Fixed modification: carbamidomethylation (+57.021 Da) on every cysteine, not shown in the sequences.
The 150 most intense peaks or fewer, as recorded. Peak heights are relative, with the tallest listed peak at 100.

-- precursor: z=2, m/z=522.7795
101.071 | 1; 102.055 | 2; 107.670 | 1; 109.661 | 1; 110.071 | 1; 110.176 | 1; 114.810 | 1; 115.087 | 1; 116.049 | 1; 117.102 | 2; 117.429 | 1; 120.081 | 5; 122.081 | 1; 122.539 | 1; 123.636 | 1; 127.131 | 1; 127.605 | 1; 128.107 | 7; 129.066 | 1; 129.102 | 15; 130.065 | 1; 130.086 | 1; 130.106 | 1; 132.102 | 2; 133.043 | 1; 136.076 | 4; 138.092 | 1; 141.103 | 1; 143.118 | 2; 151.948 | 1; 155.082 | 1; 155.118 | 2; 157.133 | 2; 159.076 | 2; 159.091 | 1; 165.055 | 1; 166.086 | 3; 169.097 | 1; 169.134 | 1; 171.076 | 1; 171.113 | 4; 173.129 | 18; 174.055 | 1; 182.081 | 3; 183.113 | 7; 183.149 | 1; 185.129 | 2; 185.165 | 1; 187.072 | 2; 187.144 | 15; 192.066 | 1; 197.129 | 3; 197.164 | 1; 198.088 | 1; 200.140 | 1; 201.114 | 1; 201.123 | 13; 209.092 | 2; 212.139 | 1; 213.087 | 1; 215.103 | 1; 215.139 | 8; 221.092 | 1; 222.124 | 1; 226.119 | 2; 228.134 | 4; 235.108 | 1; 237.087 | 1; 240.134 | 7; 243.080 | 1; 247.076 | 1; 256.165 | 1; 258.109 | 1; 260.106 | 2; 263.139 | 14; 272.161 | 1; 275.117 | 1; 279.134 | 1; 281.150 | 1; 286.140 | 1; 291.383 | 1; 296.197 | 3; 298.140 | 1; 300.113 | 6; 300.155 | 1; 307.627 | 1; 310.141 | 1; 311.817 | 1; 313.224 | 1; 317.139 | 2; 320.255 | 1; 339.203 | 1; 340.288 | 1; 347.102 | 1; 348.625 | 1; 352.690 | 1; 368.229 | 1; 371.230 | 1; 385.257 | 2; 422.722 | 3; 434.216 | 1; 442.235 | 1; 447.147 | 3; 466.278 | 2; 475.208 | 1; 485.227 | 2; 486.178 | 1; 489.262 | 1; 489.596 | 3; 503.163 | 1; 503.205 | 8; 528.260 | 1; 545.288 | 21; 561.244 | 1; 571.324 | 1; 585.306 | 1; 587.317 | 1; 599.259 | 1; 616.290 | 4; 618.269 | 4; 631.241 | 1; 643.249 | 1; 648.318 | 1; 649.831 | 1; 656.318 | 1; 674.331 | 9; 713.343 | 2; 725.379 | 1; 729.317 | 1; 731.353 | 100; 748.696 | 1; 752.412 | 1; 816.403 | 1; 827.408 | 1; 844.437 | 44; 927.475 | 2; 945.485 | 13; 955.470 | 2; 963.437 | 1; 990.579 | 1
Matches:
1) VTIGECRPL (secure)
Theoretical neutral mass: 1043.5434 Da | Precursor mass error: +1.0 ppm | Matched intensity: 63% | Bonds covered: 8 of 8 | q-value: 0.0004 | From protein: Small ribosomal subunit protein uS17 (rps-11, Q20206) | Position in protein: 123-131 | Species: Caenorhabditis elegans | Residues whose order the peaks leave open: none
Fragment annotation: 102.055 -> immonium E | 132.102 -> y1 | 133.043 -> immonium C(cam) | 143.118 -> internal-IG-CO | 159.076 -> internal-GE-CO | 171.113 -> internal-IG | 173.129 -> a2 | 183.113 -> b2-H2O | 187.072 -> internal-GE | 187.144 -> internal-TI-CO | 197.129 -> internal-TI-H2O | 201.123 -> b2 | 215.139 -> internal-TI | 272.161 -> internal-TIG | 296.197 -> b3-H2O | 300.155 -> internal-IGE | 317.139 -> internal-CR | 347.102 -> internal-GEC | 368.229 -> y3-NH3 | 371.230 -> b4 | 385.257 -> y3 | 422.722 -> y7(2+) | 503.205 -> internal-GECR | 528.260 -> y4-NH3 | 545.288 -> y4 | 656.318 -> y5-H2O | 674.331 -> y5 | 713.343 -> y6-H2O | 731.353 -> y6 | 816.403 -> b7 | 827.408 -> y7-NH3 | 844.437 -> y7 | 927.475 -> y8-H2O | 945.485 -> y8

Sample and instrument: Species: Caenorhabditis elegans. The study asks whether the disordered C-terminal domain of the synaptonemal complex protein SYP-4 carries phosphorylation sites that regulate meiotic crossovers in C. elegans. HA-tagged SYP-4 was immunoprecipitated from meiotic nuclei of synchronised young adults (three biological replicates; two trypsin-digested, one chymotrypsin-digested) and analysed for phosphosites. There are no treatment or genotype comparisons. The sample: strain: syp-4::ha(ie29); gfp::cosa-1(meIs8); genotype: HA-tagged SYP-4, GFP-tagged COSA-1; material: meiotic nuclei from germline; time: young adult (48 hours after L1); medium: peptone-enriched nematode growth medium with E. coli OP50; treatment: bait: anti-HA antibody (SYP-4::HA); extract: anti-HA immunoprecipitation, in-gel digestion. Enzyme: chymotrypsin.